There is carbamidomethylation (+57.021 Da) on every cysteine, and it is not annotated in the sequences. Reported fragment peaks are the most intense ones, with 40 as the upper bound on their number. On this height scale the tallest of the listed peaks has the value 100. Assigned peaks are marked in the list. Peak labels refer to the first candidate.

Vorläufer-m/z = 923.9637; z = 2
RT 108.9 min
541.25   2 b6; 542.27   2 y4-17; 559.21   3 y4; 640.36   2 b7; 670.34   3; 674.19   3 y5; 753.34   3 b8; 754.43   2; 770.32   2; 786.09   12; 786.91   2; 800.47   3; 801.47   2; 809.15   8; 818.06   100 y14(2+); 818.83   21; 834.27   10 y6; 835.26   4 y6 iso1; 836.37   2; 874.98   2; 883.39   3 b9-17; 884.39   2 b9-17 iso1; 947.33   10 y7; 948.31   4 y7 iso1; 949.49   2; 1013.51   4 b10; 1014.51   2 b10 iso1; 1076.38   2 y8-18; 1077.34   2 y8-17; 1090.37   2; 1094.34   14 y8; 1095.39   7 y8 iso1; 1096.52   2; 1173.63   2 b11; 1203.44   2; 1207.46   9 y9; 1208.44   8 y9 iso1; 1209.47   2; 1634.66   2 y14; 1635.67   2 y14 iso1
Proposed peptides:
* VLPGSSVLFLCDM(ox)QEK(+8) (0.99)
Chemical formula: C74[13C]6H131N17[15N]2O26S2 | Mass error: +1.8 ppm | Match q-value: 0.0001 | Protein's organism: Homo sapiens | Observed mass: 1845.913 Da | Order not shown by the fragments: V1-L2, P3-S6, M13-K16

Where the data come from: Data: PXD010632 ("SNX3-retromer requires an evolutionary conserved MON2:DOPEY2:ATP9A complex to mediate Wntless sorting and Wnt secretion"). The sample comes from Homo sapiens. Sample details: strain: RPE-1; material: cell lysate; extract: GFP nanotrap immunoprecipitation; silac channels: GFP (light), GFP-SNX3 (medium), GFP-SNX12 (heavy). Digestion enzyme: trypsin. For these measurements the instrument was LTQ Orbitrap Velos and fragmentation was done by CID. Fragment m/z values are accurate only to about 0.5.